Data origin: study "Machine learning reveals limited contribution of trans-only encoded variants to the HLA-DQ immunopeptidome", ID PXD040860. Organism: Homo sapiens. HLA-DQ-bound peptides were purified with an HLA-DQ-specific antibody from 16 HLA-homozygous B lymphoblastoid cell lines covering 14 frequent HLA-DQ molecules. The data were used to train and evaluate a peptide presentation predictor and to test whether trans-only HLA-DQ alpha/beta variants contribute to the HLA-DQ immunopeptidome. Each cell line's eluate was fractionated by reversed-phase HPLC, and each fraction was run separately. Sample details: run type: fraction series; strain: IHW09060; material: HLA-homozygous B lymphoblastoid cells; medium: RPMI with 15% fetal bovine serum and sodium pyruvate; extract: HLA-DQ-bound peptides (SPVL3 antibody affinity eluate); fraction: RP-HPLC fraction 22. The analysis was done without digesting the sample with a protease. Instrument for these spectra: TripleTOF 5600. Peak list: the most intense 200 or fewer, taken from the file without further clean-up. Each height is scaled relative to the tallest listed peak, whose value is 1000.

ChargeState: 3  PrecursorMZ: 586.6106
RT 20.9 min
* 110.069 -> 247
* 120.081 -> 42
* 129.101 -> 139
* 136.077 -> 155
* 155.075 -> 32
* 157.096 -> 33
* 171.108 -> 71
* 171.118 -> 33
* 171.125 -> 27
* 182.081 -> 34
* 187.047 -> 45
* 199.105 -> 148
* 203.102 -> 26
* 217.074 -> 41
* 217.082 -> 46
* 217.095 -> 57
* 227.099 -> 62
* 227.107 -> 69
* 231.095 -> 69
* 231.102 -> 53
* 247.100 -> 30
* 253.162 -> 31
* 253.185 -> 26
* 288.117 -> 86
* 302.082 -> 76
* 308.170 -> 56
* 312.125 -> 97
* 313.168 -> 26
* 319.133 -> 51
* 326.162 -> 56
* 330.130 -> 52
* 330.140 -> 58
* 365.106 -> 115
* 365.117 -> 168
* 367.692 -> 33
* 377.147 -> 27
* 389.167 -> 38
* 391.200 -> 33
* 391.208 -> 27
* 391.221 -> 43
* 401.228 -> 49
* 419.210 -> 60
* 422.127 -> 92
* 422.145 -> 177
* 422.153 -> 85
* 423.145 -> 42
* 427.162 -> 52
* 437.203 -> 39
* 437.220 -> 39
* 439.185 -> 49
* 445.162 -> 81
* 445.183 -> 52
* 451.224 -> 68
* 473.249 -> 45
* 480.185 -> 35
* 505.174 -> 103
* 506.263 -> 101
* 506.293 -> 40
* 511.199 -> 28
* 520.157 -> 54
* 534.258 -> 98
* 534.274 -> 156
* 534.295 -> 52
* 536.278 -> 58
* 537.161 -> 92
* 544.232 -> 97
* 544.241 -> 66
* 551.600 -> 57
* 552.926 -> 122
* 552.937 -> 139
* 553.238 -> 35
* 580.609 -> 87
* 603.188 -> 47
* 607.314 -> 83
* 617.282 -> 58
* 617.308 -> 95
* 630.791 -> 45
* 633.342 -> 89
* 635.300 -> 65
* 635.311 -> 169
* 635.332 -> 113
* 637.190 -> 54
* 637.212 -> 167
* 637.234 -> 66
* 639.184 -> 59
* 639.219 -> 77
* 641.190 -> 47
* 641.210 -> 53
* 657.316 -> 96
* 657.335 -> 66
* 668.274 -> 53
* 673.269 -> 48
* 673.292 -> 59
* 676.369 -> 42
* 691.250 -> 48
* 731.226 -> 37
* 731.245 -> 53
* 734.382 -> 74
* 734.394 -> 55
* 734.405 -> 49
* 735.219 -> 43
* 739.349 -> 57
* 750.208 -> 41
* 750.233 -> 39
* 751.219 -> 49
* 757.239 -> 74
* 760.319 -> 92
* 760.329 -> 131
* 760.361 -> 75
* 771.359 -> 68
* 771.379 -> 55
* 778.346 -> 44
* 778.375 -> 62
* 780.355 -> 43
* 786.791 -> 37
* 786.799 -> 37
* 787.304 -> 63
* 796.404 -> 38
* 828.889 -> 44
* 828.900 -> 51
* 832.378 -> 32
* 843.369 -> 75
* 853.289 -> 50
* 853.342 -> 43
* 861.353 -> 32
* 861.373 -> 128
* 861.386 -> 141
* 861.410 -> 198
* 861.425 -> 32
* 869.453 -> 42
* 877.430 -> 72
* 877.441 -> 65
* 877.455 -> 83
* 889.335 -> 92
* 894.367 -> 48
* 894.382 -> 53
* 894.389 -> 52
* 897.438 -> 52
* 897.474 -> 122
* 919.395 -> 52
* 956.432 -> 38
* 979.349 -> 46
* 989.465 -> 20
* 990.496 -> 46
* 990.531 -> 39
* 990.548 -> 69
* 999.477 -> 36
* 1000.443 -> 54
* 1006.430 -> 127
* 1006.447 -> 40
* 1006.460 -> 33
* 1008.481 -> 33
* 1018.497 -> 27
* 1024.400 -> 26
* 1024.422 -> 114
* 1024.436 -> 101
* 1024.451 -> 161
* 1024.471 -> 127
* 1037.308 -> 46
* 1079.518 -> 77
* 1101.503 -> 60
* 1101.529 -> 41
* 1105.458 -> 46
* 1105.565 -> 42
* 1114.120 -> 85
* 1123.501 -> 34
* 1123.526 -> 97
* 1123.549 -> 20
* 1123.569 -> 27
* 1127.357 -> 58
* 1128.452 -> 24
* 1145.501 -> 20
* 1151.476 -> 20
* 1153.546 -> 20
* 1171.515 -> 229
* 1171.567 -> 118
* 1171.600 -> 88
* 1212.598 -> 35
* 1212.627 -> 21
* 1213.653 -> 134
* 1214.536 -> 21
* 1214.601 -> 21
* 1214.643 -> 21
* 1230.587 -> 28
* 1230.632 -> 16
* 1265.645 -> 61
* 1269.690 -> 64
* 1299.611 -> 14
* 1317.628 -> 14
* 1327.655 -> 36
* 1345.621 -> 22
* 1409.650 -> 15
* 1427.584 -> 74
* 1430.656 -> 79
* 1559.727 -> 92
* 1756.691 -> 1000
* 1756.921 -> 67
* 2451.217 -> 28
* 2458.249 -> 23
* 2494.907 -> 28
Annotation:
330.140: y3 +HSS
445.162: y4 +D
544.232: y5 +V
657.316: y6 +L
760.329: y7 +C
861.373: y8 +T
1024.436: y9 +Y
1123.526: y10 +V
630.791: y11 2+ +H
1430.656: y13 +LG
1559.727: y14 +E
780.355: y14 2+
828.889: y15 2+ +P
552.926: y15 3+
199.105: b2 +TP
635.311: b6
734.382: b7 +V
367.692: b7 2+
897.438: b8 +Y
1101.503: b10 +TC
1214.601: b11 +L
657.335: b12 2+ +V
312.125: y3-H2O
427.162: y4-H2O
843.369: y8-H2O
1006.430: y9-H2O
553.238: y10-H2O 2+
771.359: y14-H2O 2+
617.308: b6-H2O
171.108: a2
607.314: a6
869.453: a8
580.609: parent-H2O 3+
308.170: int. LGH
437.220: int. ELGH
439.185: int. VDHS
534.258: int. PELGH
633.342: int. PELGHV
110.069: immonium H
136.077: immonium Y
Candidate: TPELGHVYTCLVDHSS (prob. 99%)
Formula: C76H116N20O26S
Precursor mass error: +0.5 ppm
Bond coverage: 12 of 15
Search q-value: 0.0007
Organism: Homo sapiens
Neutral mass: 1756.810 Da
Order not shown by the fragments: L4-G5, H14-S16